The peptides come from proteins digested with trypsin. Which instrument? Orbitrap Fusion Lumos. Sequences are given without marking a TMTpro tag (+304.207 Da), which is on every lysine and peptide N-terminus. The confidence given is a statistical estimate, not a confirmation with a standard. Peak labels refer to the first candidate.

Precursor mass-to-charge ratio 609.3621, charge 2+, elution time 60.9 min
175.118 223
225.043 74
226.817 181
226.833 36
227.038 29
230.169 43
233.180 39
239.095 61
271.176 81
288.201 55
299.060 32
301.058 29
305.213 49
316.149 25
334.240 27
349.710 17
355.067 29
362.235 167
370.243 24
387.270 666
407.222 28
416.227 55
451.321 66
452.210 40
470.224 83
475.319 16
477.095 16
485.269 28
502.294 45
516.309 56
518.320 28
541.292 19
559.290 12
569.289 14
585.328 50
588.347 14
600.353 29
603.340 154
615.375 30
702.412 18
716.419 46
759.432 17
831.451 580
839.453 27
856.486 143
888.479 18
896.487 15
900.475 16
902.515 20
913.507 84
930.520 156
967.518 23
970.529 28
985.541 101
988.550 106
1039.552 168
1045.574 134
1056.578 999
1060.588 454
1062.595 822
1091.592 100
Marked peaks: 175.118 y1 +R | 288.201 y2 +L | 387.270 y3 +V | 502.294 y4 +D | 615.375 y5 +L | 702.412 y6 +S | 759.432 y7 +G | 856.486 y8 +P | 362.235 b1 +G | 516.309 b3 +PG | 603.340 b4 +S | 716.419 b5 +L | 831.451 b6 +D | 930.520 b7 +V | 271.176 y2-NH3 | 370.243 y3-NH3 | 485.269 y4-NH3 | 839.453 y8-NH3 | 585.328 b4-H2O | 334.240 a1 | 600.353 prec-H2O(2+) | 316.149 int(SLD) | 470.224 int(PGSLD) | 569.289 int(PGSLDV) | 305.213 cleaved tag
Best match: GPGSLDVLR, 99%
Calculated mass: 1216.7100 Da
Explained intensity: 41%
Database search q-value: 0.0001
Order not shown by the fragments: none